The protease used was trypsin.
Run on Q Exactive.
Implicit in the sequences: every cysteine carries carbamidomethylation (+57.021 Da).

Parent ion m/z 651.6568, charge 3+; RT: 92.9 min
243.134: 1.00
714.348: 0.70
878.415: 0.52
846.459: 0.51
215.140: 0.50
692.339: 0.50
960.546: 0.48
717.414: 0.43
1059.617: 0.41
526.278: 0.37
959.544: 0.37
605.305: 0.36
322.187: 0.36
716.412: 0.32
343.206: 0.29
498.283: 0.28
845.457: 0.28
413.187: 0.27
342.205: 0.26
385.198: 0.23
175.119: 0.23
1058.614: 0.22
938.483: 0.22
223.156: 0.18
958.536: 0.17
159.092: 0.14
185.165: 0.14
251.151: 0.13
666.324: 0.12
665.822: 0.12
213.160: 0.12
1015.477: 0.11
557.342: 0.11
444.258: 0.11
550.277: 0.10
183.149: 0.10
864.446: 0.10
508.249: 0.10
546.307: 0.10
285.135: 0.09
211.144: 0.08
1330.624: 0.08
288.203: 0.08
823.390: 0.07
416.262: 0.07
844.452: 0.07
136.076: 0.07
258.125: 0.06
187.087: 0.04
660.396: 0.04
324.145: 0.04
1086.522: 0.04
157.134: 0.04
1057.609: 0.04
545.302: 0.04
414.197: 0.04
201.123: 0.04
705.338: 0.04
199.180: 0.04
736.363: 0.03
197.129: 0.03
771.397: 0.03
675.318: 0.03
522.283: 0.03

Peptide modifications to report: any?
Negative.

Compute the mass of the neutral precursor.
1951.949 Da, which is the difference m/z − 1.00728 multiplied by 3.

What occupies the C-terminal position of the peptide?
That is arginine (R).

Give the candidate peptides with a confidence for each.
  AGFHLPPFAHWSPGEFR | 0.99

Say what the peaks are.
159.092 [imm(W)] | 175.119 [y1] | 258.125 [b3-H2O] | 322.187 [y2] | 385.198 [a4] | 413.187 [b4] | 498.283 [a5] | 508.249 [y4] | 526.278 [b5] | 550.277 [PPFAH internal] | 605.305 [y5] | 665.822 [y11++] | 666.324 [y11++ 13C] | 675.318 [y6-NH3] | 692.339 [y6] | 705.338 [y12-H2O++] | 714.348 [y12++] | 878.415 [y7] | 938.483 [b9] | 1015.477 [y8] | 1086.522 [y9] | 1330.624 [y11]